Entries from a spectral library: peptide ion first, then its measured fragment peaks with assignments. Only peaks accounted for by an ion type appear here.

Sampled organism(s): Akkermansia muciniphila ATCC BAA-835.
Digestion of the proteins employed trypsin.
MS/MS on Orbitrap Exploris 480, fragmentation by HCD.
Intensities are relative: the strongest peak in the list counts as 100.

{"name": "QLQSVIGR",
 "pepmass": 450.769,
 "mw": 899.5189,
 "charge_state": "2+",
 "m_z": [441.7611,659.3831,531.3245,345.2243,214.1548,232.1402,642.3572,101.0710,444.2932,224.1384,353.1815,321.1898,225.1223,772.4677,242.1498,641.3748,175.1189,352.1980,440.2129,328.1969,215.1147,370.2097,538.2974,439.2287,315.1683,513.3132],
 "I": [100,95,94,44,32,31,28,25,24,21,19,15,12,11,11,10,9,8,5,5,4,3,3,3,2,2],
 "ion": ["precursor-H2O++","y6","y5","y3","a2","y2","y6-NH3","a1","y4","b2-H2O","b3-NH3","y6-H2O++","b2-NH3","y7","b2","y6-H2O","y1","b3-H2O","b4-NH3","y3-NH3","y2-NH3","b3","b5-H2O","b4-H2O","int QSV","y5-H2O"]}
Probability correct: 99%

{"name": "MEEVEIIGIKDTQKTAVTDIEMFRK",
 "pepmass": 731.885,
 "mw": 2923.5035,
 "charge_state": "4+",
 "m_z": [201.1232,104.0529,261.0902,233.0953,1039.5266,129.1023,390.1328,1041.0626,710.3670,229.1182,888.8199,358.1601,1097.6074,812.7858,1138.5925,823.4479,938.4758,931.8215,845.8054,1209.6317,1310.6812,581.3228,694.3750,956.0076,340.1503,259.0922,471.2472,102.0549,1032.5566,487.2010,891.9643,120.0807,719.8932,943.5148,342.2017],
 "I": [100,100,100,99,74,63,58,52,45,45,44,38,37,35,32,31,30,29,28,27,26,25,23,22,19,19,18,15,15,15,14,14,13,12,12],
 "ion": ["int VT","Imm-M","b2","a2","y8","y1-H2O","b3","y18++","y5","int EV","y23+++","int EEV","y19++","y21+++","y9","y6","y7","y24+++","y22+++","y10","y11","y4","y18+++","y16++","int EEV-H2O","int EE","int EVEI","Imm-E","y18-NH3++","int EEVE","y15++","Imm-F","y12++","b17++","int VEI"]}
Probability correct: 99%